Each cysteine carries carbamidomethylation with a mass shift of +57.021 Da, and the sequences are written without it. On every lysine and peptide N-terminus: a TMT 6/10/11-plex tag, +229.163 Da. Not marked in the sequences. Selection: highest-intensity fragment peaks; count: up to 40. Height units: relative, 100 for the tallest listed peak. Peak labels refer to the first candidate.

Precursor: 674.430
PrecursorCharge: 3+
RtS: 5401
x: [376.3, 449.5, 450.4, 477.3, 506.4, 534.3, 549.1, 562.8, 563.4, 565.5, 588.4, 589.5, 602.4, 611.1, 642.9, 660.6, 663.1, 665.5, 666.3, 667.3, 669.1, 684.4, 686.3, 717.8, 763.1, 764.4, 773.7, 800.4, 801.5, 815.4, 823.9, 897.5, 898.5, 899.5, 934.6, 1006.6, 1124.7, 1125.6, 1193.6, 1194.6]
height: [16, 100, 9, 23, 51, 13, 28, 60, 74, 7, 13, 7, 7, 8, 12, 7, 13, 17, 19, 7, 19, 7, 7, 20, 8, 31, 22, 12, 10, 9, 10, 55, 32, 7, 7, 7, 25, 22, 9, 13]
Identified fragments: 376.3 (y1); 588.4 (y3); 800.4 (y5); 823.9 (b11 2+); 602.4 (b7-H2O 2+); 449.5 (y6 2+ or b4 2+); 562.8 (y8 2+ or b6 2+); 717.8 (y11 2+ or b9 2+); 897.5 (y6 or b4); 1124.7 (y8 or b6)
Candidate peptides:
#1 KVPNNIPPDIVK: secure, 99%
Mods: only the fixed ones
Molecular formula: C85[13C]12H164N19[15N]3O23
Calculated monoisotopic mass: 2020.2653 Da
Intensity explained: 39%
Protein: Leucine-rich repeat-containing protein 17 (LRRC17, Q8N6Y2)
Position in protein: 261-272
Protein's organism: Homo sapiens
Neutral mass: 2020.268 Da
Order not shown by the fragments: K1-P7, P8-D9, I10-V11

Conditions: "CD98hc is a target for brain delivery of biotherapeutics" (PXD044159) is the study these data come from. Sample origin: Homo sapiens. The study engineers an Fc-based transport vehicle binding CD98hc (SLC3A2) to carry antibodies across the blood-brain barrier, and characterises its kinetics and biodistribution in knock-in mice and cynomolgus monkeys. These runs are TMT-multiplexed proteomics of isolated brain vessels (capillaries), likely used to profile membrane transporter targets such as CD98hc at the blood-brain barrier. The runs are two TMT sets, each split into 8 high-pH fractions. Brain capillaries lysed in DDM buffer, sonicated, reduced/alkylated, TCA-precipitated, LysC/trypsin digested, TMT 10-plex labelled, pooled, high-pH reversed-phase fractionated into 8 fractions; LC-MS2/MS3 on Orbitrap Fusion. enzyme=trypsin. Recorded with CID fragmentation (instrument: Orbitrap Fusion). Expect fragment mass errors of up to 0.5 m/z.